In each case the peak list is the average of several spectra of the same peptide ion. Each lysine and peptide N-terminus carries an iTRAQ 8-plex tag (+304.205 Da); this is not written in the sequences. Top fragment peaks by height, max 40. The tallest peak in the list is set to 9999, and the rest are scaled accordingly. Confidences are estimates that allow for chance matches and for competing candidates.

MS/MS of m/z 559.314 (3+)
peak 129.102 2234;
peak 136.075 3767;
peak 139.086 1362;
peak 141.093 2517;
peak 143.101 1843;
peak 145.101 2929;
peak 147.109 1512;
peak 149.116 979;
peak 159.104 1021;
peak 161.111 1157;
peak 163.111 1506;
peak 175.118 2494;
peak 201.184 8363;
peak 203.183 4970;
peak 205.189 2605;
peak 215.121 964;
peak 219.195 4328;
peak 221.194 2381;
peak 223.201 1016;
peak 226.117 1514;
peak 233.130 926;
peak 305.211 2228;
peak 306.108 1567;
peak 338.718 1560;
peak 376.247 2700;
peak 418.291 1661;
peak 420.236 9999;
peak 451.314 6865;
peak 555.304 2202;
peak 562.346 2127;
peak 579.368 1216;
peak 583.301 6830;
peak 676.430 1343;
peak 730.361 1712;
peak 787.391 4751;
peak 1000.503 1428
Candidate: DYFGVNPQK
Match confidence: secure
Close rivals: nothing close
Formula: C63[13C]14H118N18[15N]2O21; Share of listed intensity explained: 48%; Backbone bonds with an ion: 7 of 8; Taxon: Arabidopsis thaliana; Order taken from the database: V5-N6
Interpreted peaks:
- 451.314: y1
- 579.368: y2
- 676.430: y3
- 338.718: y3^2
- 420.236: b1
- 583.301: b2
- 730.361: b3
- 787.391: b4
- 1000.503: b6
- 562.346: y2-17
- 555.304: a2
- 226.117: int PQ
- 136.075: immonium Y
- 305.211: cleaved tag

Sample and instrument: Sample source (organism): Arabidopsis thaliana. Fragmentation type: HCD.